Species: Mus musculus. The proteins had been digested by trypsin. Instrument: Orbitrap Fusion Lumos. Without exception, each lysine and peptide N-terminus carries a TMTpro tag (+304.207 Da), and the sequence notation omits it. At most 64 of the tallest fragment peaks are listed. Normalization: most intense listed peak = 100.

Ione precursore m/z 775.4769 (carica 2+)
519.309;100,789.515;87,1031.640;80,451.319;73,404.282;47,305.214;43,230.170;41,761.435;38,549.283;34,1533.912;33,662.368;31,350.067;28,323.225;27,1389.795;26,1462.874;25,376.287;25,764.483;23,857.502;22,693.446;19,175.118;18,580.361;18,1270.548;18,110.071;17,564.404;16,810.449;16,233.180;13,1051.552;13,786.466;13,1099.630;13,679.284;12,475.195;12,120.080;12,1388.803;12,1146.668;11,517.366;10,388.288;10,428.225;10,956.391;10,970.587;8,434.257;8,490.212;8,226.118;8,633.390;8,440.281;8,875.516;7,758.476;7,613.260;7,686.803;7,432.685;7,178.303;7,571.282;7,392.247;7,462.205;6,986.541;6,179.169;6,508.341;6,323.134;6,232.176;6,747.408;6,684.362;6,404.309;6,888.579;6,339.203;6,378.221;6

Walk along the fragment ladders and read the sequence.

Precursor at m/z 775.4769 and 2+, hence neutral mass 1548.939 Da.

y series, C-terminal end first, starting from the mass of water plus a proton (19.018):
y1 451.319: +432.301 = K(+304.21)
y2 580.361: +129.042 = E
y3 693.446: +113.085 = L/I
y4 764.483: +71.037 = A
y? 1031.640: +267.157 = an unassigned stretch
y? 1146.668: +115.028 = D
MH+ - last y ion: 403.28 = V with the terminal +304.21

b series from the N-terminal end, starting value H+ (1.007):
b1 404.282: +403.275 = V with the terminal +304.21
b2 519.309: +115.027 = D
b? 786.466: +267.157 = an unassigned stretch
b? 857.502: +71.036 = A
b? 970.587: +113.085 = L/I
b? 1099.630: +129.043 = E
Going from the last b ion to the whole peptide (MH+ minus water): 432.31 = K(+304.21)

The steps fix VD[267.157]ALEK, where a mass stands for residues that they leave open. Any L could be I.

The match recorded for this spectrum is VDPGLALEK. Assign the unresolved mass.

267.157: PGL, 267.158 by calculation
The peptide's calculated mass is 1548.937 Da.

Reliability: confident, 99%
Fragment ions: y_1 451.32; y_2 580.36; y_3 693.45; y_4 764.48; y_7 1031.64; y_8 1146.67; b_1 404.28; b_2 519.31; b_5 786.47; b_6 857.50; b_7 970.59; b_8 1099.63; a_1 376.29; a_5 758.48; int PGLA 339.20; intact tag 305.21